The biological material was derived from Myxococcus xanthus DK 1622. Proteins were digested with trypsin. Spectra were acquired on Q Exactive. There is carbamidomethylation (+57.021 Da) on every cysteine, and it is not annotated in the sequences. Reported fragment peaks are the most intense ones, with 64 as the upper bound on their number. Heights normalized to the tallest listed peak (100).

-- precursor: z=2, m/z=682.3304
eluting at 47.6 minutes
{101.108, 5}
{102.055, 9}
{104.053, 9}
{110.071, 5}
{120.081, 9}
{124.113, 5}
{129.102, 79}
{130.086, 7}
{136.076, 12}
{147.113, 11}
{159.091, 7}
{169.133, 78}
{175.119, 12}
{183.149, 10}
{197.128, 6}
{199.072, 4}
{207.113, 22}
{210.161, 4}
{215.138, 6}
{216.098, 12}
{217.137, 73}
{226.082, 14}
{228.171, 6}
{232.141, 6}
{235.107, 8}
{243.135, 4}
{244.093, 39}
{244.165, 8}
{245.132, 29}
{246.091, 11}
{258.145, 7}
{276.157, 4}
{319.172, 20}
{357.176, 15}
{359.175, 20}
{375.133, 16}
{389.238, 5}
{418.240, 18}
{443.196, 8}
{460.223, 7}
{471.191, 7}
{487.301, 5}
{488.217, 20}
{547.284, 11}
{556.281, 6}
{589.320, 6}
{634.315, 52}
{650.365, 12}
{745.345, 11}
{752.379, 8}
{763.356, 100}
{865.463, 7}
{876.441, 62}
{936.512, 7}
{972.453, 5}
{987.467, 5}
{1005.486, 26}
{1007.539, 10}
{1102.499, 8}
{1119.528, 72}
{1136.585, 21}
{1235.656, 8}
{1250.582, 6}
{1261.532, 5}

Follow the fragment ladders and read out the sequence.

The 2+ precursor at m/z 682.3304 corresponds to a neutral mass of 1362.646 Da.

y ions in order from the C-terminus, measured from water plus a proton (19.018):
y1 175.119: +156.101 = R
y2 232.141: +57.022 = G
y3 319.172: +87.031 = S
y4 418.240: +99.068 = V
y5 547.284: +129.044 = E
y6 634.315: +87.031 = S
y7 763.356: +129.041 = E
y8 876.441: +113.085 = L/I
y9 1005.486: +129.045 = E
y10 1119.528: +114.042 = N
Mass difference, last y ion to MH+: 244.13 = perhaps F + P, or L/I + M (order unknown)

b ions: N-terminus first, starting mass one proton (1.007):
b2 245.132: +244.125 = perhaps F + P, or L/I + M (order unknown)
b3 359.175: +114.043 = N
b4 488.217: +129.042 = E

So far the sequence reads {244.125}NELESEVSGR, with masses in place of the unread parts. I and L are not distinguished.

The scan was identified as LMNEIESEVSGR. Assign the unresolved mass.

244.125: LM, 244.125 by calculation
Peptide mass: 1362.645 Da (calculated).

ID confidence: very high
Ions assigned: 175.119: y_1 +R, 232.141: y_2 +G, 319.172: y_3 +S, 418.240: y_4 +V, 547.284: y_5 +E, 634.315: y_6 +S, 763.356: y_7 +E, 876.441: y_8 +I, 1005.486: y_9 +E, 1119.528: y_10 +N, 245.132: b_2 +LM, 359.175: b_3 +N, 488.217: b_4 +E, 745.345: y_7-H2O, 987.467: y_9-H2O, 1102.499: y_10-NH3, 471.191: b_4-NH3, 217.137: a_2, 460.223: a_4, 215.138: int(EI-CO), 216.098: int(NE-CO), 226.082: int(NE-H2O), 243.135: int(EI), 244.093: int(NE), 246.091: int(MN), 357.176: int(NEI), 375.133: int(MNE), 102.055: imm(E), 104.053: imm(M)